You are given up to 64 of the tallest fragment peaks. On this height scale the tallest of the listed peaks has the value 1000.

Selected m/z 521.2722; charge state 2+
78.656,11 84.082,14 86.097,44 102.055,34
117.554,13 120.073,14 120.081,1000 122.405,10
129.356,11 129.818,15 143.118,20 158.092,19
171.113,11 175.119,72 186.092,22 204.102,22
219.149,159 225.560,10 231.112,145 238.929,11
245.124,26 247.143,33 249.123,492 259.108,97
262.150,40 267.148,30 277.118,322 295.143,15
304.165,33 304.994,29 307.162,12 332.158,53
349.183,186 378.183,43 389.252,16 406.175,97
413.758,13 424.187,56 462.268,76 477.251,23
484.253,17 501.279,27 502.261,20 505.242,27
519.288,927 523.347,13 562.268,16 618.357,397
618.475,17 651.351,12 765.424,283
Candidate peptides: {"EFFVGLSSR": "very strong, 99%"}
Elemental formula: C48H72N12O14 | Monoisotopic mass: 1040.5291 Da | Precursor mass error: +0.7 ppm | Share of listed intensity explained: 90% | Neutral mass: 1040.530 Da
Explained peaks: 86.097 -> immonium L/I, 102.055 -> a1, 120.081 -> immonium F, 143.118 -> internal GL-CO, 158.092 -> y1-NH3, 171.113 -> internal GL, 175.119 -> y1, 219.149 -> internal FV-CO, 245.124 -> y2-NH3, 247.143 -> internal FV, 249.123 -> a2, 259.108 -> b2-H2O, 262.150 -> y2, 267.148 -> internal FF-CO, 277.118 -> b2, 295.143 -> internal FF, 304.165 -> internal FVG, 332.158 -> y3-NH3, 349.183 -> y3, 406.175 -> b3-H2O, 424.187 -> b3, 462.268 -> y4, 501.279 -> y5-H2O, 502.261 -> y5-NH3, 505.242 -> b4-H2O, 519.288 -> y5, 562.268 -> b5-H2O, 618.357 -> y6, 765.424 -> y7

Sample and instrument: enzyme=trypsin. Acquired on Q Exactive HF-X with HCD.